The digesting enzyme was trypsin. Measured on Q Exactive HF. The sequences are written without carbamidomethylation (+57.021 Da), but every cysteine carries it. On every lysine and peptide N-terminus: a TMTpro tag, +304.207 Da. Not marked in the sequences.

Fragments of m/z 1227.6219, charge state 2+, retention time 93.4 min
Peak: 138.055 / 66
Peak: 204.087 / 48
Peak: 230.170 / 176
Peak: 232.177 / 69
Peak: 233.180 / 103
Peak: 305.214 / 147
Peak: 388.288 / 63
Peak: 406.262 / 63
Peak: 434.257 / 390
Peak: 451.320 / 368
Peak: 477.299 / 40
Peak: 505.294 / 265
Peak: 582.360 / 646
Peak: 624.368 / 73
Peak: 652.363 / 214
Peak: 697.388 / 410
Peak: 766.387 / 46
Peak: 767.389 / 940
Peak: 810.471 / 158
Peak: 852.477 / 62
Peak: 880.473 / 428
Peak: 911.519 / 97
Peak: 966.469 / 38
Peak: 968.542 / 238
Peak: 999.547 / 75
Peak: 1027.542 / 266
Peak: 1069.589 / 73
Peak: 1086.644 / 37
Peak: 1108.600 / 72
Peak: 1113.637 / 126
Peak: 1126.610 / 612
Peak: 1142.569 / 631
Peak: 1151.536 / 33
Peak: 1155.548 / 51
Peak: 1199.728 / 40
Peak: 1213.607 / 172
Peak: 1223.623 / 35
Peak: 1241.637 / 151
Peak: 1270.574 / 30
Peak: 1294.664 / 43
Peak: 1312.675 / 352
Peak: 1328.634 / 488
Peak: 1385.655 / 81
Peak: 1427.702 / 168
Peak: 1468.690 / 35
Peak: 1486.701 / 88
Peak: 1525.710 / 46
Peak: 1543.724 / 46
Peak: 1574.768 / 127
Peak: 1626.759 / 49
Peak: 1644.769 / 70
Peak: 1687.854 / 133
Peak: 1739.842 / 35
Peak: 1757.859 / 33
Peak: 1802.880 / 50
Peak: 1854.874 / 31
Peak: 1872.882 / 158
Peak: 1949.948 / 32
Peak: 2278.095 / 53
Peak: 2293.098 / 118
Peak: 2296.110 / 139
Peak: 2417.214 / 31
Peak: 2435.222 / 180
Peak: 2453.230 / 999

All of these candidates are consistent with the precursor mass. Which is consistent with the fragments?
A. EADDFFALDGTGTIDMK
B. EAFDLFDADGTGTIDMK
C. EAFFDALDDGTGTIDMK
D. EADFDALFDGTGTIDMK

Option B, EAFDLFDADGTGTIDMK. Looking at matched b and y ions, we get 20 for A, 30 for B, 22 for C and 22 for D.

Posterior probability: 0.99
Peak labels: cleaved tag (305.214), a1+ (406.262), b1+ (434.257), y1+ (451.320), a2+ (477.299), b2+ (505.294), y2+ (582.360), a3+ (624.368), b3+ (652.363), y3+ (697.388), b4+ (767.389), y4+ (810.471), a5+ (852.477), b5+ (880.473), y5+ (911.519), y15-H2O++ (966.469), y6+ (968.542), a6+ (999.547), b6+ (1027.542), y7+ (1069.589), y8-H2O+ (1108.600), y8+ (1126.610), b7+ (1142.569), b8+ (1213.607), y9-H2O+ (1223.623), y9+ (1241.637), y10-H2O+ (1294.664), y10+ (1312.675), b9+ (1328.634), b10+ (1385.655), y11+ (1427.702), b11-H2O+ (1468.690), b11+ (1486.701), b12-H2O+ (1525.710), b12+ (1543.724), y12+ (1574.768), b13-H2O+ (1626.759), b13+ (1644.769), y13+ (1687.854), b14-H2O+ (1739.842), b14+ (1757.859), y14+ (1802.880), b15-H2O+ (1854.874), b15+ (1872.882), y15+ (1949.948)